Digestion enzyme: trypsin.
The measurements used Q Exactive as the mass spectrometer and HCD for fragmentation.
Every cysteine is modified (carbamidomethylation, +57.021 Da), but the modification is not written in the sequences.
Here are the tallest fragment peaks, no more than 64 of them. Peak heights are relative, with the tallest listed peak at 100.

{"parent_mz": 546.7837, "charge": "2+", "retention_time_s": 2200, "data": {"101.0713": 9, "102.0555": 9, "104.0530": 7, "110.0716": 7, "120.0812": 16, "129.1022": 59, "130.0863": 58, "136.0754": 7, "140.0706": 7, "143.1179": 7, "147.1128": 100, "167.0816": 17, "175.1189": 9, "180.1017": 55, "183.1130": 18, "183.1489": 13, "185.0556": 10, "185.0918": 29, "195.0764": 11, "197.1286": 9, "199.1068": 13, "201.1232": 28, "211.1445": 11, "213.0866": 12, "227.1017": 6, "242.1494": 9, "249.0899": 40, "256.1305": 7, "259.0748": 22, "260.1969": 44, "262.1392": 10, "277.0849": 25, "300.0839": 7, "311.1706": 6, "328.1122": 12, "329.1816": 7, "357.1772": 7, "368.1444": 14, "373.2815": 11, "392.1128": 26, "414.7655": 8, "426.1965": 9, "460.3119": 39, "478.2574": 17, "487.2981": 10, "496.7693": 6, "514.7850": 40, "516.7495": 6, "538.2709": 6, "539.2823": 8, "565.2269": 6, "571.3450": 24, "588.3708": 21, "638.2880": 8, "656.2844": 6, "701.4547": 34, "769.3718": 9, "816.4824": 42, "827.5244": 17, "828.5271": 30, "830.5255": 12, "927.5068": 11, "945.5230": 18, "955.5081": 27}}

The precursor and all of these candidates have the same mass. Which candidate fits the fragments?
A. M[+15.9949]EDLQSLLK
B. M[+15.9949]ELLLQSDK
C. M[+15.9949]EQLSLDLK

M[+15.9949]EDLQSLLK, choice A. Compare the matched b and y ions: 10 for A, 5 for B and 5 for C.

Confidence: 99%
Fragment annotation: 147.1128 (y1), 260.1969 (y2), 373.2815 (y3), 460.3119 (y4), 588.3708 (y5), 701.4547 (y6), 816.4824 (y7), 945.5230 (y8), 277.0849 (b2), 392.1128 (b3), 129.1022 (y1-18), 130.0863 (y1-17), 571.3450 (y5-17), 927.5068 (y8-18), 213.0866 (b2-64), 259.0748 (b2-18), 328.1122 (b3-64), 656.2844 (b6-64), 769.3718 (b7-64), 249.0899 (a2), 514.7850 (p-64^2), 538.2709 (p-17^2), 183.1130 (internal SL-18), 201.1232 (internal SL), 242.1494 (internal LQ), 311.1706 (internal LQS-18), 329.1816 (internal LQS), 357.1772 (internal DLQ), 101.0713 (imm. Q), 102.0555 (imm. E), 104.0530 (imm. M)